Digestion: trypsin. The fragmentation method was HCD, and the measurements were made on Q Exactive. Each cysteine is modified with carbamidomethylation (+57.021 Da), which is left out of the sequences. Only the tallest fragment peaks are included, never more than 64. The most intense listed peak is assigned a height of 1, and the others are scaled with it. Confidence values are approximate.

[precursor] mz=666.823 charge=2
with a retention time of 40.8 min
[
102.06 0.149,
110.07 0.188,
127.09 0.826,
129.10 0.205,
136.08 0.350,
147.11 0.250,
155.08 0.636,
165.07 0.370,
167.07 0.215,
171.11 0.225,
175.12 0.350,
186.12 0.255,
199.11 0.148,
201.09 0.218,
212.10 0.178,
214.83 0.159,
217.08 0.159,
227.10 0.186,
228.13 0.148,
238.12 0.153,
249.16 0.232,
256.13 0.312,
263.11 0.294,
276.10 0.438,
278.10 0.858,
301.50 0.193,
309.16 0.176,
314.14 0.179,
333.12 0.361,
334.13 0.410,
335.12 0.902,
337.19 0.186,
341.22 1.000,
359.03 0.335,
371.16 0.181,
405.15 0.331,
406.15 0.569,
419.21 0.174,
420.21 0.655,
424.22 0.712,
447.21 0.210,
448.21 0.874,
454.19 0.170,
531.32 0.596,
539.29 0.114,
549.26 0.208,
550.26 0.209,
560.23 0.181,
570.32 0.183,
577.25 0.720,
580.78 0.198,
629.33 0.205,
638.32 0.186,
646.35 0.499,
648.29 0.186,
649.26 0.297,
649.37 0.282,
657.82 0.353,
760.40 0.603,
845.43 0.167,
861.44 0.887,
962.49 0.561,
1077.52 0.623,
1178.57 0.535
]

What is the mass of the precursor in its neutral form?
Using (m/z − 1.00728) × 2, the mass is 1331.631 Da.

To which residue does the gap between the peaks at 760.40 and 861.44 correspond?
Difference 101.04, in line with threonine (T) (residue mass 101.05).

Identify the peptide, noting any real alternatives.
GPTDTTNDGTVVR, confident, 99%

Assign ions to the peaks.
- 861.44: y8
- 127.09: a2
- 155.08: b2
- 1077.52: y10
- 760.40: y7
- 531.32: y5
- 962.49: y9
- 1178.57: y11
- 646.35: y6
- 657.82: parent-18^2
- 175.12: y1
- 256.13: b3
- 629.33: y6-17
- 580.78: y11-18^2
- 638.32: y12^2
- 371.16: b4
- 314.14: internal-PTD
- 454.19: b5-18
- 238.12: b3-18
- 228.13: a3

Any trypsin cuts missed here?
It has none.

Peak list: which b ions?
b2, b3 and b4.

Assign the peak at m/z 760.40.
Peak m/z 760.40 -> y7: the last 7 residues (NDGTVVR), charge 1+.

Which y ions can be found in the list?
y1, y5, y6, y7, y8, y9, y10, y11 and y12.